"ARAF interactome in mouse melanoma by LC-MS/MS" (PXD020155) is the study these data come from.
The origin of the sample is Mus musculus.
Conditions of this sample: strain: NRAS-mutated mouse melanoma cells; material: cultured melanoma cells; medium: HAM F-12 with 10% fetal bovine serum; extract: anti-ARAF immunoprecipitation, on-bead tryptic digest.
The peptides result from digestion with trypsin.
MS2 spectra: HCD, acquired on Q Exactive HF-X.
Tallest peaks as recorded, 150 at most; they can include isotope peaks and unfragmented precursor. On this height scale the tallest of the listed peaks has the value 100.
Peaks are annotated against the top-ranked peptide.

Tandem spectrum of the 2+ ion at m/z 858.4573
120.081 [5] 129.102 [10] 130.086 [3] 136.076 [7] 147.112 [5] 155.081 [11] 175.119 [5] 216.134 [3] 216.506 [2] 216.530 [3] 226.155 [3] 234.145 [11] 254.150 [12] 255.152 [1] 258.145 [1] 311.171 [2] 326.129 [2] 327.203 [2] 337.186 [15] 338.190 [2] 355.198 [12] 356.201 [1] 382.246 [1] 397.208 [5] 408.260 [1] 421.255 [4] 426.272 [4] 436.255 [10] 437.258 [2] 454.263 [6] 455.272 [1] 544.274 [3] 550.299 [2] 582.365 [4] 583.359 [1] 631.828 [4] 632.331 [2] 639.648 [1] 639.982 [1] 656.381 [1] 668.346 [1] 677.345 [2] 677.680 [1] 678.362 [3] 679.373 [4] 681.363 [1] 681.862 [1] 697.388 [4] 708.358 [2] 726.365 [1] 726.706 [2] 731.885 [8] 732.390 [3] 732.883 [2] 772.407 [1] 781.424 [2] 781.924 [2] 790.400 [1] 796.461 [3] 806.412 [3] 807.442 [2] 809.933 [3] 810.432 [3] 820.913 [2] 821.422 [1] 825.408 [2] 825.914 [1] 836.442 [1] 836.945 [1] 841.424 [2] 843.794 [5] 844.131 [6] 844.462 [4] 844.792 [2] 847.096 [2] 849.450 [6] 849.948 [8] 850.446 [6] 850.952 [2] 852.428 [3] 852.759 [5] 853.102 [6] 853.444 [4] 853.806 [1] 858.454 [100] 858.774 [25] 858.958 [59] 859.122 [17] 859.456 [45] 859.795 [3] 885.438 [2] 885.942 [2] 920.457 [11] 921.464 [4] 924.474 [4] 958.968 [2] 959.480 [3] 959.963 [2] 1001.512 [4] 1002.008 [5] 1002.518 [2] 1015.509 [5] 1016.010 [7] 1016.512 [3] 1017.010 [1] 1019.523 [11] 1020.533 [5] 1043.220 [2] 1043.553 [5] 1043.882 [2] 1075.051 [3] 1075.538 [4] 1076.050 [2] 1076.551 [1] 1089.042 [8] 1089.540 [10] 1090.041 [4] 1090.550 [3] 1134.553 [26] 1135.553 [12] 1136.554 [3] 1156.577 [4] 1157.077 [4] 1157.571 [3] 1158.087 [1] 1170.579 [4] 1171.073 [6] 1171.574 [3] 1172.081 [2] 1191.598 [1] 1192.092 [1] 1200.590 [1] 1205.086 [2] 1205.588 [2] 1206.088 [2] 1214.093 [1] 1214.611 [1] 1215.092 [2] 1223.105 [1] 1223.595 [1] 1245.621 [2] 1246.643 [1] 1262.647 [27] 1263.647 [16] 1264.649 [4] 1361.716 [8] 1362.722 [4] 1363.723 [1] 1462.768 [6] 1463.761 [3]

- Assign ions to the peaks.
  175.119 y1 +R, 421.255 y3 +FV, 550.299 y4 +E, 678.362 y5 +Q, 806.412 y6 +Q, 920.457 y7 +N, 1019.523 y8 +V, 1134.553 y9 +D, 1262.647 y10 +K, 631.828 y10 2+, 1361.716 y11 +V, 681.363 y11 2+, 1462.768 y12 +T, 731.885 y12 2+, 781.424 y13 2+ +V, 809.933 y14 2+ +G, 155.081 b2 +PG, 254.150 b3 +V, 355.198 b4 +T, 454.263 b5 +V, 582.365 b6 +K, 697.388 b7 +D, 796.461 b8 +V, 1001.512 y8-H2O, 1245.621 y10-NH3, 772.407 y13-H2O 2+, 337.186 b4-H2O, 436.255 b5-H2O, 679.373 b7-H2O, 226.155 a3, 327.203 a4, 426.272 a5, 849.450 precursor-H2O 2+, 849.948 precursor-NH3 2+, 858.454 precursor 2+, 258.145 internal GVT, 120.081 immonium F, 255.152 b3 isotope, 338.190 b4-H2O isotope, 356.201 b4 isotope, 437.258 b5-H2O isotope, 632.331 y10 2+ isotope, 681.862 y11 2+ isotope, 732.390 y12 2+ isotope, 781.924 y13 2+ isotope, 810.432 y14 2+ isotope, 850.446 precursor-NH3 2+ isotope, 850.952 precursor-NH3 2+ 2nd isotope, 858.958 precursor 2+ isotope, 859.456 precursor 2+ 2nd isotope, 921.464 y7 isotope, 1002.518 y8-H2O isotope, 1020.533 y8 isotope, 1135.553 y9 isotope, 1136.554 y9 2nd isotope, 1263.647 y10 isotope, 1264.649 y10 2nd isotope, 1362.722 y11 isotope, 1363.723 y11 2nd isotope, 1463.761 y12 isotope

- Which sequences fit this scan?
  PGVTVKDVNQQEFVR
Estimated confidence: high

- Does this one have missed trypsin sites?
  It contains 1, located after K6.

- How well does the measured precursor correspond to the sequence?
  Taking 858.4574 as the calculated m/z, the error equals -0.1 ppm.

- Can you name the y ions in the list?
  y1, y3, y4, y5, y6, y7, y8, y9, y10, y11, y12, y13 and y14.